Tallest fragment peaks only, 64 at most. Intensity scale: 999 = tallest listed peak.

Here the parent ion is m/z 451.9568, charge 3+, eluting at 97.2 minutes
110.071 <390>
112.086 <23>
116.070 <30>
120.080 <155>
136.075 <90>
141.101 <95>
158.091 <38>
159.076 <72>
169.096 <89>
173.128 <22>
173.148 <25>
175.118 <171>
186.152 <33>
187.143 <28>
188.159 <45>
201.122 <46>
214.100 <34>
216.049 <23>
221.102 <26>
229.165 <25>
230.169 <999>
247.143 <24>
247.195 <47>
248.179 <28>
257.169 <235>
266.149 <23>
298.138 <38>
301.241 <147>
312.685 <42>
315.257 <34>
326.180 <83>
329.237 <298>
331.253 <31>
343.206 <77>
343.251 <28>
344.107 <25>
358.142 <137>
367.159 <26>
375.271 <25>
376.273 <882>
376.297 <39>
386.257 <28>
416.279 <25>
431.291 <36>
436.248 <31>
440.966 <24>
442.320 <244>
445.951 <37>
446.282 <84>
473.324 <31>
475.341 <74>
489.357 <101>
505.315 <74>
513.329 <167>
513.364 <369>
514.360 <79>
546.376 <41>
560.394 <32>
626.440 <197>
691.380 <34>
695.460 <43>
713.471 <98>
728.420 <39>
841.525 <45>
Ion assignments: {"376.273": "y1 +K[+229.1629]", "513.329": "y2 +H", "257.169": "y2++", "728.420": "y4 +SQ", "329.237": "b1 +[+229.1629]-V", "442.320": "b2 +L", "626.440": "b4 +AL", "713.471": "b5 +S", "841.525": "b6 +Q", "312.685": "y3-NH3++", "695.460": "b5-H2O", "301.241": "a1", "445.951": "p-H2O+++", "446.282": "p-NH3+++", "173.128": "LS-CO internal", "201.122": "LS internal", "110.071": "imm. H", "230.169": "intact tag"}
Interpretation: [+229.1629]-VLALSQHK[+229.1629]
Probability: 99%
Other contenders: none
Elemental formula: C56[13C]8H110N14[15N]2O15 | Calculated monoisotopic mass: 1352.8546 Da | Precursor neutral mass: 1352.849 Da | Order not fixed by the main ion series: A3-L4

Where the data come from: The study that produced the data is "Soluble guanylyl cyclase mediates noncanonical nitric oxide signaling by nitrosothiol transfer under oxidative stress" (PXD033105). Species in the dataset: Mus musculus and Rattus norvegicus. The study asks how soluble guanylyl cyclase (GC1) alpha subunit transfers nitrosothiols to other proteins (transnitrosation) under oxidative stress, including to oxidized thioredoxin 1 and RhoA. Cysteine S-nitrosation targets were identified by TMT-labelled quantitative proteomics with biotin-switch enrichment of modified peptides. The peptides come from proteins digested with trypsin. Mass spectrometer used: Q Exactive HF.